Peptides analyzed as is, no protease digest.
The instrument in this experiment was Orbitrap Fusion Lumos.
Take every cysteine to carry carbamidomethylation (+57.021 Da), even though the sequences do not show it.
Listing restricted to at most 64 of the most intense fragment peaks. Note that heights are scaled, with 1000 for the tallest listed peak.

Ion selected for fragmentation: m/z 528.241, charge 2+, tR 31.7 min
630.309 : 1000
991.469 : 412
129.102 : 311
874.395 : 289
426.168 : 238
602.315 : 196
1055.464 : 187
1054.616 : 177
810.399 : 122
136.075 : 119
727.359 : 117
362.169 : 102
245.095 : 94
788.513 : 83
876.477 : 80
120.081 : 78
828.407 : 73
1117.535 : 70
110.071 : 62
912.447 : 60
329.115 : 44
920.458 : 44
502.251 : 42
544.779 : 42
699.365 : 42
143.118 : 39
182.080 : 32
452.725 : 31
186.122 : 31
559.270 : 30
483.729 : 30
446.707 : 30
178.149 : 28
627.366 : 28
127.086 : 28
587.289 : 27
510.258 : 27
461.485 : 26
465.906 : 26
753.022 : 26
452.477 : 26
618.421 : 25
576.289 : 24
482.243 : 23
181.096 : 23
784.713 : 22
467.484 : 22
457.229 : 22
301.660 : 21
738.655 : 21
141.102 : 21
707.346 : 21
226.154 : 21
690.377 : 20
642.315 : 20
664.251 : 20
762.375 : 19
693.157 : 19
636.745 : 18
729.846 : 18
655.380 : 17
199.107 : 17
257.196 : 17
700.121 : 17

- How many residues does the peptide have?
  The peptide has 9 residues.

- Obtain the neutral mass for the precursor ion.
  It comes to 1054.467 Da, via (m/z − 1.00728) × 2.

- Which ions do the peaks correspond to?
  110.071 H immonium | 136.075 Y immonium | 181.096 a2 | 182.080 y1 | 329.115 y2 | 362.169 y3-CH4SO | 426.168 y3 | 502.251 b4 | 559.270 b5 | 602.315 a6 | 630.309 b6 | 699.365 a7 | 727.359 b7 | 810.399 b8-CH4SO | 874.395 b8 | 1055.464 parent

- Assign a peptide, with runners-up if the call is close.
  [-17.0265]-QPRHGAPM[+15.9949]Y
Conf.: 99%

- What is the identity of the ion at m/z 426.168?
  Assignment for m/z 426.168: y3, i.e. the last 3 residues (PMY), charge 1+.